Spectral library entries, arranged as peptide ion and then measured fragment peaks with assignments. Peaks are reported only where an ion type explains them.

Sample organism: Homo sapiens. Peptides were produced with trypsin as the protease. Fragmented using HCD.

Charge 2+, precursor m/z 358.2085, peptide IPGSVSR
• 127.09 → 2.5 "PG-CO internal"
• 155.08 → 4.9 "PG internal"
• 158.09 → 2.0 "y1-NH3"
• 175.12 → 13.2 "y1"
• 183.15 → 3.8 "a2"
• 211.14 → 2.9 "b2"
• 242.11 → 1.9 "PGS internal"
• 262.15 → 2.0 "y2"
• 292.66 → 8.1 "y6-H2O^2"
• 301.67 → 100.0 "y6^2"
• 341.18 → 1.7 "PGSV internal"
• 349.69 → 2.0 "prec-NH3^2"
• 361.22 → 2.8 "y3"
• 448.25 → 8.6 "y4"
• 505.27 → 42.9 "y5"
• 584.31 → 2.0 "y6-H2O"
• 602.33 → 36.7 "y6"
Est. probability: 99%